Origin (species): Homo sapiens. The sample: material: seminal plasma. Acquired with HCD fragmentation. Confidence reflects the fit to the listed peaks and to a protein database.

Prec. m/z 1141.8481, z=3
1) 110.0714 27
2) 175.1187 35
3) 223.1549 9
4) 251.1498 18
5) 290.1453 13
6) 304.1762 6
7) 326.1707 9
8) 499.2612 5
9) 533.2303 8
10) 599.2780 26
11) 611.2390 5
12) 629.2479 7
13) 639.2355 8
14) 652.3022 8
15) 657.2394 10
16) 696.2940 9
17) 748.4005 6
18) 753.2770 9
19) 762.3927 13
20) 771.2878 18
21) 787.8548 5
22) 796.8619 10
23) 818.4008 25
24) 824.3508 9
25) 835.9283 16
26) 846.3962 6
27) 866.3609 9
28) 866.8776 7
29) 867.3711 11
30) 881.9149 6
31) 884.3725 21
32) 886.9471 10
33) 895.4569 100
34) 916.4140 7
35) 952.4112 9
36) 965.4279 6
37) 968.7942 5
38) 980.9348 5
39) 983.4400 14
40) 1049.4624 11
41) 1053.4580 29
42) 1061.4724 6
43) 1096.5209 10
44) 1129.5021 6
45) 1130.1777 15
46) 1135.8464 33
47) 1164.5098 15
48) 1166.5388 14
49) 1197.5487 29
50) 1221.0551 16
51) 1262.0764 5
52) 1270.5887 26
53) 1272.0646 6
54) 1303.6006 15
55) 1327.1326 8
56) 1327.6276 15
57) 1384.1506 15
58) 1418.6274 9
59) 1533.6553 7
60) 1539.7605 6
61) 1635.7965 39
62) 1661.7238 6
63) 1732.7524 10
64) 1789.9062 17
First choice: ESSESHNIVITEHEVAQDDHLTQQYNEDR (secure, 99%)
Modifications: none; Formula: C141H215N43O57; Theoretical neutral mass: 3422.5247 Da; Precursor mass error: -0.7 ppm; Explained intensity: 59%; Source protein: Semenogelin-2 (SEMG2, Q02383); Location: 549-577; Measured neutral mass: 3422.522 Da
Assigned peaks:
1) 110.0714 27 imm H
2) 175.1187 35 y1
3) 223.1549 9 int HL-CO
4) 251.1498 18 int HL
5) 290.1453 13 y2
6) 304.1762 6 ?
7) 326.1707 9 ?
8) 499.2612 5 ?
9) 533.2303 8 y4
10) 599.2780 26 ?
11) 611.2390 5 ?
12) 629.2479 7 ?
13) 639.2355 8 b6-H2O
14) 652.3022 8 y10^2+
15) 657.2394 10 ?
16) 696.2940 9 y5
17) 748.4005 6 ?
18) 753.2770 9 b7-H2O
19) 762.3927 13 ?
20) 771.2878 18 b7
21) 787.8548 5 b14-H2O^2+
22) 796.8619 10 b14^2+
23) 818.4008 25 ?
24) 824.3508 9 y6
25) 835.9283 16 ?
26) 846.3962 6 b15^2+
27) 866.3609 9 b8-H2O
28) 866.8776 7 y14^2+
29) 867.3711 11 ?
30) 881.9149 6 b16^2+
31) 884.3725 21 b8
32) 886.9471 10 ?
33) 895.4569 100 ?
34) 916.4140 7 y15^2+
35) 952.4112 9 y7
36) 965.4279 6 b9-H2O
37) 968.7942 5 ?
38) 980.9348 5 y16^2+
39) 983.4400 14 b9
40) 1049.4624 11 y17^2+
41) 1053.4580 29 y8
42) 1061.4724 6 ?
43) 1096.5209 10 b10
44) 1129.5021 6 b20^2+
45) 1130.1777 15 ?
46) 1135.8464 33 precursor-H2O^3+
47) 1164.5098 15 y19^2+
48) 1166.5388 14 y9
49) 1197.5487 29 ?
50) 1221.0551 16 y20^2+
51) 1262.0764 5 y21-NH3^2+
52) 1270.5887 26 y21^2+
53) 1272.0646 6 ?
54) 1303.6006 15 y10
55) 1327.1326 8 y22^2+
56) 1327.6276 15 y22^2+ M+1
57) 1384.1506 15 y23^2+
58) 1418.6274 9 y11
59) 1533.6553 7 y12
60) 1539.7605 6 ?
61) 1635.7965 39 ?
62) 1661.7238 6 y13
63) 1732.7524 10 y14
64) 1789.9062 17 ?